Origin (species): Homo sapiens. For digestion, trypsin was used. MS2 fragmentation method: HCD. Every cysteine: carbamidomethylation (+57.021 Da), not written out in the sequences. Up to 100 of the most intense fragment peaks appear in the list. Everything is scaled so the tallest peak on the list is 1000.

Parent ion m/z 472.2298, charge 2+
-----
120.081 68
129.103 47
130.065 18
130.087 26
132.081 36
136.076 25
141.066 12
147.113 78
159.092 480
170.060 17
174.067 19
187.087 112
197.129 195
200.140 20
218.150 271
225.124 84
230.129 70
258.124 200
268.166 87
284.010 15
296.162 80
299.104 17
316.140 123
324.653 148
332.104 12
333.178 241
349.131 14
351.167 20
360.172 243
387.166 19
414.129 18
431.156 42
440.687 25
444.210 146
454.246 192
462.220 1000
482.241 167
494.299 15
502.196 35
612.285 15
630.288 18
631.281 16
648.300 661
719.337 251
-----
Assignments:
147.11	y(1) +K
218.15	y(2) +A
333.18	y(3) +D
462.22	y(4) +E
648.30	y(5) +W
324.65	y(5)++
719.34	y(6) +A
360.17	y(6)++
225.12	b(2) +[Gln->pyro-Glu]-QL
296.16	b(3) +A
482.24	b(4) +W
129.10	y(1)-H2O
130.09	y(1)-NH3
200.14	y(2)-H2O
444.21	y(4)-H2O
630.29	y(5)-H2O
316.14	y(5)-NH3++
351.17	y(6)-H2O++
197.13	a(2)
268.17	a(3)
454.25	a(4)
230.13	int. AW-CO
258.12	int. AW
387.17	int. AWE
431.16	int. WED
502.20	int. AWED
159.09	imm W
Potential peptides: {"[Gln->pyro-Glu]-QLAWEDAK": 0.99}
Modifications: cyclisation to pyroglutamate on the N-terminus | Mass error: +0.4 ppm | Matched intensity: 92% | Bond coverage: 6 of 7 | Protein's organism: Homo sapiens | Stretches of unproven order: Q1-L2